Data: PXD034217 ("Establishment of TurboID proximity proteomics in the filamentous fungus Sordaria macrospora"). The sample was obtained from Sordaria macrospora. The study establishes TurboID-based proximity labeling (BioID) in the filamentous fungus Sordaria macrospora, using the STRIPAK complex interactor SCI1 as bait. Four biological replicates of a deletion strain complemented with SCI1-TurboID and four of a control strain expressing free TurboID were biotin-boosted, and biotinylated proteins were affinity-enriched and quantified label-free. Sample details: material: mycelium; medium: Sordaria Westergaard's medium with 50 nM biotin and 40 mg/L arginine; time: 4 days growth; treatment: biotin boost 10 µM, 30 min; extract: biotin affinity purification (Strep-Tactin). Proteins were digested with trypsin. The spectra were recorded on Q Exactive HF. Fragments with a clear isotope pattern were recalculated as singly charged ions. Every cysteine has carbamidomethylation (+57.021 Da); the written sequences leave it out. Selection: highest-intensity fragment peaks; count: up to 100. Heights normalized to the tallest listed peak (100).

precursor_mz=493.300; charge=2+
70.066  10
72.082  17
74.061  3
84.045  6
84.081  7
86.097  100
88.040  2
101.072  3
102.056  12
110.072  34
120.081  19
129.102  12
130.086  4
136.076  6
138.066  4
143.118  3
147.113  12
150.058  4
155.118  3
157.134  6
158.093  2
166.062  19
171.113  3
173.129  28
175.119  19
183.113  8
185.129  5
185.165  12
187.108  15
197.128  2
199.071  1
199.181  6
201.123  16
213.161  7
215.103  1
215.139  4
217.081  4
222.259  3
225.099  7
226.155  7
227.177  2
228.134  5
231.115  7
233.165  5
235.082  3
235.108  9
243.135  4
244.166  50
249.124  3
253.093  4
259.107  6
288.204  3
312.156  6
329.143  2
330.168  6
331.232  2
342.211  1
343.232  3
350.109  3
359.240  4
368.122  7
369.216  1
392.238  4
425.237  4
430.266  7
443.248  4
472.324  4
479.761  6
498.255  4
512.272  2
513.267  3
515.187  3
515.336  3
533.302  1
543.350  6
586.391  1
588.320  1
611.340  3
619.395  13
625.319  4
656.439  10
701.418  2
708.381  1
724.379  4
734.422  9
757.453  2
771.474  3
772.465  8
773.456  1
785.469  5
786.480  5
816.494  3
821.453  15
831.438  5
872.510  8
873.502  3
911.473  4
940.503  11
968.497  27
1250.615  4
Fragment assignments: 147.113 [y1 +K], 244.166 [y2 +P], 343.232 [y3 +V], 430.266 [y4 +S], 543.350 [y5 +L], 656.439 [y6 +L], 785.469 [y7 +E], 872.510 [y8 +S], 201.123 [b2 +LS], 330.168 [b3 +E], 443.248 [b4 +L], 129.102 [y1-H2O], 130.086 [y1-NH3], 226.155 [y2-H2O], 183.113 [b2-H2O], 312.156 [b3-H2O], 425.237 [b4-H2O], 173.129 [a2], 70.066 [imm P], 72.082 [imm V], 84.045 [imm E-H2O], 84.081 [imm K-NH3], 86.097 [imm L/I], 102.056 [imm E]
Possible sequences:
1. LSELLSVPK, 99%
Modifications: none
Elemental formula: C45H80N10O14
Matched intensity: 45%
Bond coverage: 8 of 8
Protein match: Cyanate hydratase (cyn1, A0A8S9A359)
Location: 68-76
Protein's organism: Sordaria macrospora